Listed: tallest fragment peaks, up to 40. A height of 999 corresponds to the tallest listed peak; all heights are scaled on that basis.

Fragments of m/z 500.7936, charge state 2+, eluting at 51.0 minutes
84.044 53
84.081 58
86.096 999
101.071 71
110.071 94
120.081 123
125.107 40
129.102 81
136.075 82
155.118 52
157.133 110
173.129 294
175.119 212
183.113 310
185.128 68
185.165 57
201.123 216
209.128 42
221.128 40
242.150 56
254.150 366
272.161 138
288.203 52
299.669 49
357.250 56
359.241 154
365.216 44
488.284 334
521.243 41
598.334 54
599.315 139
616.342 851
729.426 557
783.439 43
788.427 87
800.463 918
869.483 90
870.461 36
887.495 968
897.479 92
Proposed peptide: LSALQEALR
Confidence: confident, 99%
Alternative assignments: n/a
Calculated mass: 999.5713 Da | Mass error: +1.4 ppm | Matched intensity: 88% | Cleavages seen: 8 of 8 | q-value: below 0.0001 | Organism: Toxoplasma gondii | Observed mass: 999.573 Da
Explained peaks: 175.119 [y1+], 288.203 [y2+], 359.241 [y3+], 488.284 [y4+], 616.342 [y5+], 729.426 [y6+], 365.216 [y6++], 800.463 [y7+], 887.495 [y8+], 201.123 [b2+], 272.161 [b3+], 598.334 [y5-H2O+], 599.315 [y5-NH3+], 299.669 [y5-H2O++], 783.439 [y7-NH3+], 869.483 [y8-H2O+], 870.461 [y8-NH3+], 183.113 [b2-H2O+], 254.150 [b3-H2O+], 173.129 [a2+], 157.133 [int(AL-CO)], 185.128 [int(AL)], 242.150 [int(LQ)], 84.044 [Imm-E-H2O], 86.096 [Imm-L/I], 101.071 [Imm-Q]

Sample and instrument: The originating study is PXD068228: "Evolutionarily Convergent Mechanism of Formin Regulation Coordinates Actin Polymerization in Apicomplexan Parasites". The biological source of the sample is Toxoplasma gondii ME49. The sample: strain: ME49; extract: in-gel tryptic digest. Cleaved with trypsin. Instrument of acquisition: Orbitrap Eclipse.